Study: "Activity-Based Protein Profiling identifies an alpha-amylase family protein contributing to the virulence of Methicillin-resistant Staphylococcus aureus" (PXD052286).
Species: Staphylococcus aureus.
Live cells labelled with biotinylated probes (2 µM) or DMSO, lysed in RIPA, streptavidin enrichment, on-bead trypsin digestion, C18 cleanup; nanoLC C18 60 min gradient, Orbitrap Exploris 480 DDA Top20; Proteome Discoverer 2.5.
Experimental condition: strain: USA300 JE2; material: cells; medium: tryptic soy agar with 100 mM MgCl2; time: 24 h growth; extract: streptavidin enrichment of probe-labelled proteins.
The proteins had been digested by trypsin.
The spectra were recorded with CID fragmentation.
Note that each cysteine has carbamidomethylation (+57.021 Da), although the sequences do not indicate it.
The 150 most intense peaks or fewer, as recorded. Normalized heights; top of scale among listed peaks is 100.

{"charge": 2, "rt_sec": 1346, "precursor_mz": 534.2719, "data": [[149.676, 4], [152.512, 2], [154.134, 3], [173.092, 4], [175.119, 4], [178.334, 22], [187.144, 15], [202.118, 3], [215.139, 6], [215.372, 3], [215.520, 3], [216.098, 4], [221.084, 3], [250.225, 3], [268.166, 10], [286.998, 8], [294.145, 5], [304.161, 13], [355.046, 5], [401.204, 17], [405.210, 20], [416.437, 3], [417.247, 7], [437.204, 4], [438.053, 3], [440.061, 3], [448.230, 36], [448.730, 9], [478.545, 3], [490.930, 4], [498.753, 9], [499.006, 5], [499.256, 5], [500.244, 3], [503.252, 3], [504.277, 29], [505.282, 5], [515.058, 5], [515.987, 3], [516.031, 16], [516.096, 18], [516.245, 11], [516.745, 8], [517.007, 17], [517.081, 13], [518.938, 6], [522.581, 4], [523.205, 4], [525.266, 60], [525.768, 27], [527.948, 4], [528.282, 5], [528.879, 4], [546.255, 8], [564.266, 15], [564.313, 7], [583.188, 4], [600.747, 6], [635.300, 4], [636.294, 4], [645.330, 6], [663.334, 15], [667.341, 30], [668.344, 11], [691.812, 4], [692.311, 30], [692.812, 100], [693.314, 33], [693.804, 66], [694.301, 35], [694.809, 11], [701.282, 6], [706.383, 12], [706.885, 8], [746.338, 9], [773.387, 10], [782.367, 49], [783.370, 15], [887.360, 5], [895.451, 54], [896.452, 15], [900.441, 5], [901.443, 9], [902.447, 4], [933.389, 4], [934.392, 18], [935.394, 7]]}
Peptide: ATLDYVTER
Estimated confidence: 99%
Chemical formula: C46H74N12O17; Monoisotopic mass: 1066.5295 Da; Mass error: -0.2 ppm; Explained intensity: 44%; Bond coverage: 8 of 8
Annotated peaks: 175.119 -> y1, 304.161 -> y2, 405.210 -> y3, 504.277 -> y4, 667.341 -> y5, 782.367 -> y6, 895.451 -> y7, 448.230 -> y7^2+, 498.753 -> y8^2+, 173.092 -> b2, 401.204 -> b4, 564.266 -> b5, 663.334 -> b6, 268.166 -> b3-18, 546.255 -> b5-18, 645.330 -> b6-18, 525.266 -> prec-18^2+, 187.144 -> int TL-28, 215.139 -> int TL, 448.730 -> y7^2+ M+1, 499.256 -> y8^2+ M+1, 505.282 -> y4 M+1, 525.768 -> prec-18^2+ M+1, 668.344 -> y5 M+1, 783.370 -> y6 M+1, 896.452 -> y7 M+1